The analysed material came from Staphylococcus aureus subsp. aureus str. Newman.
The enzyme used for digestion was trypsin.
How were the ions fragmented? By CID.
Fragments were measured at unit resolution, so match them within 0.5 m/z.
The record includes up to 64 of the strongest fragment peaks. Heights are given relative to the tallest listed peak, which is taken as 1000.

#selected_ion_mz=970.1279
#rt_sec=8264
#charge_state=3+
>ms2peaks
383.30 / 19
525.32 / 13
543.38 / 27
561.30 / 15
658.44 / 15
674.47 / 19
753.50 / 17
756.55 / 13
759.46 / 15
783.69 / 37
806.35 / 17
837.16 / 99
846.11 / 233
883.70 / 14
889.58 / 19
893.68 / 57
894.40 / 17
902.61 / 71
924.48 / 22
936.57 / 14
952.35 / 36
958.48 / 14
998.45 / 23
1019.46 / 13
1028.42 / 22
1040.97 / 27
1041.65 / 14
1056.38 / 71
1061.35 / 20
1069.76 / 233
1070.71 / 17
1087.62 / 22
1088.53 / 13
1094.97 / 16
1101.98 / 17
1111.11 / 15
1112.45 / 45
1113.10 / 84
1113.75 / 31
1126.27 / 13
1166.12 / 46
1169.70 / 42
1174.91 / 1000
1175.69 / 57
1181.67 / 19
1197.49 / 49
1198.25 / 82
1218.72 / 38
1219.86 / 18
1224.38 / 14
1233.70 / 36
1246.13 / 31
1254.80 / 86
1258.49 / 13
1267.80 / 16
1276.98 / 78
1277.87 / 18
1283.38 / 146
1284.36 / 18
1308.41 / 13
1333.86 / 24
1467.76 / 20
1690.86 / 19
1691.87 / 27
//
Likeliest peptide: ETIGC(+57.02)PIGNYIPEWNDLVYHQDFK [very strong]
Mods: carbamidomethylation on C5
Formula: C133H190N32O40S
Calculated mass: 2907.3538 Da
Species: Staphylococcus aureus
Measured neutral mass: 2907.362 Da
Stretches of unproven order: E1-I3, P6-I7, N9-Y10, P12-K24
Fragment matches: y19++ = 1174.91 | y13++ = 846.11 | y17++ = 1069.76 | y21++ = 1283.38 | y20++ = 1254.80 | y14++ = 902.61 | b11 = 1218.72 | y19+++ = 783.69 | y16++ = 1040.97 | b5-H2O = 543.38 | b9-H2O = 924.48 | b10-H2O = 1087.62 | b11 iso1 = 1219.86 | b10-H2O iso1 = 1088.53